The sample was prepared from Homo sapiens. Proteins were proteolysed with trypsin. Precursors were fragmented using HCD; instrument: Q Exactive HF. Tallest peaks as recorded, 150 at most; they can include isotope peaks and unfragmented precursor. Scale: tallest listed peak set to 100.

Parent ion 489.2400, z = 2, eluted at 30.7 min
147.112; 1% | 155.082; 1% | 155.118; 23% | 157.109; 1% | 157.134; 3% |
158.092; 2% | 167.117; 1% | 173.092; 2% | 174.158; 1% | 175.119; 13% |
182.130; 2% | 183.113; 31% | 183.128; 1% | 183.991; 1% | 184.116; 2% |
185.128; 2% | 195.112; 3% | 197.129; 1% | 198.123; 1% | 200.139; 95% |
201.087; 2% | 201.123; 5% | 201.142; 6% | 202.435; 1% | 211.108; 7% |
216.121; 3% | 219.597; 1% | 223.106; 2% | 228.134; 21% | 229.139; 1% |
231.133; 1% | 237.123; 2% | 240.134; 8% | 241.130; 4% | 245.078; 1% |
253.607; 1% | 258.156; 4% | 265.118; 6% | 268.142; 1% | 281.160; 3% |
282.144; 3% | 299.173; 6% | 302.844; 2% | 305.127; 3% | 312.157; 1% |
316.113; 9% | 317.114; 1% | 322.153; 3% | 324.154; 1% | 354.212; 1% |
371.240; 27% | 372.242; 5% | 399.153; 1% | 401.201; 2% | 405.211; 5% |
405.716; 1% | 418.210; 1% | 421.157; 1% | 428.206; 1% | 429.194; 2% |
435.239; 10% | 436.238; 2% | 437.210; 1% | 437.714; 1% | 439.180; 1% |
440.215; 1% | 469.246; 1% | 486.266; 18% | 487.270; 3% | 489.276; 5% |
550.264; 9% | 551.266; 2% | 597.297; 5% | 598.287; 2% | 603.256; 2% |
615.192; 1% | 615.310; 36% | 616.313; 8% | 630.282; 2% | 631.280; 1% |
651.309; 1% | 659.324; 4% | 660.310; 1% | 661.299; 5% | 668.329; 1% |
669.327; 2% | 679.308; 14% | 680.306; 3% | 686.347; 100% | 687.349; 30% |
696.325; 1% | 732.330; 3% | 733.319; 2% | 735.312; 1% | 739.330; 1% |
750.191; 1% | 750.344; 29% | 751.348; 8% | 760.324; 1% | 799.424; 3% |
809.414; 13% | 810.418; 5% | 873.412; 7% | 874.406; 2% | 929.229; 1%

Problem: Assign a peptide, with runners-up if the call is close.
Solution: NLAEDIM(ox)R, 99%

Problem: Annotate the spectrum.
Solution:
175.12 y1
322.15 y2
435.24 y3
550.26 y4
679.31 y5
750.34 y6
228.13 b2
299.17 b3
157.11 y1-H2O
158.09 y1-NH3
258.16 y2-CH4SO
305.13 y2-NH3
371.24 y3-CH4SO
418.21 y3-NH3
486.27 y4-CH4SO
615.31 y5-CH4SO
661.30 y5-H2O
686.35 y6-CH4SO
732.33 y6-H2O
733.32 y6-NH3
799.42 y7-CH4SO
211.11 b2-NH3
281.16 b3-H2O
282.14 b3-NH3
200.14 a2
316.11 internal AED
429.19 internal LAED
201.14 a2 M+1
229.14 b2 M+1
317.11 internal AED M+1
372.24 y3-CH4SO M+1
436.24 y3 M+1
487.27 y4-CH4SO M+1
551.27 y4 M+1
616.31 y5-CH4SO M+1
680.31 y5 M+1
687.35 y6-CH4SO M+1
751.35 y6 M+1

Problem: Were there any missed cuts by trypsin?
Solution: No missed cleavages.